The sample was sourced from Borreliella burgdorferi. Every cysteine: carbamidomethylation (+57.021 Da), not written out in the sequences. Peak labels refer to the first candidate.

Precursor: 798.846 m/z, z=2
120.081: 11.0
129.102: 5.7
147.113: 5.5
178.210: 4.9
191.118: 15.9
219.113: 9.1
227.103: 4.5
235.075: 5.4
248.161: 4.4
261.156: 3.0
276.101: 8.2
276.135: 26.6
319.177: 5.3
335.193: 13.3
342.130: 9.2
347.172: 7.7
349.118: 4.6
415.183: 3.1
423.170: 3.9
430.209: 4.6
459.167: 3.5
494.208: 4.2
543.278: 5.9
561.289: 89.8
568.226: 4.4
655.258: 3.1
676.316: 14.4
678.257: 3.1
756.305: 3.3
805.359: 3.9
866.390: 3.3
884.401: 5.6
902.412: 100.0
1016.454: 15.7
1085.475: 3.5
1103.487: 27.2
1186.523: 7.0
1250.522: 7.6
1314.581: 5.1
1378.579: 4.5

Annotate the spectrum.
{"y1+": 147.113, "y2+": 248.161, "y3+": 335.193, "y5+": 561.289, "y6+": 676.316, "y7+": 805.359, "y8+": 902.412, "y9+": 1016.454, "y10+": 1103.487, "y11+": 1250.522, "y13+": 1378.579, "b2+": 219.113, "b3+": 276.135, "b4+": 347.172, "b5+": 494.208, "y1-H2O+": 129.102, "y5-H2O+": 543.278, "y8-H2O+": 884.401, "y10-H2O+": 1085.475, "y11-CH4SO+": 1186.523, "y13-CH4SO+": 1314.581, "b5-CH4SO+": 430.209, "b7-NH3+": 678.257, "a2+": 191.118, "a4+": 319.177, "internal-PE": 227.103, "internal-M(+15.99)S": 235.075, "internal-GAM(+15.99)": 276.101, "internal-PED": 342.130, "internal-M(+15.99)SN": 349.118, "internal-PEST": 415.183, "internal-FGAM(+15.99)": 423.170, "internal-PEDPE": 568.226, "internal-PEDPES": 655.258, "imm. F": 120.081}

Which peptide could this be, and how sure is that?
AFGAM(+15.99)SNPEDPESTK
Reliability: 99%
Next best: n/a

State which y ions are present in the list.
y1, y2, y3, y5, y6, y7, y8, y9, y10, y11 and y13.

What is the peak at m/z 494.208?
The m/z 494.208 peak is b5+, meaning the first 5 residues (AFGAM), charge 1+.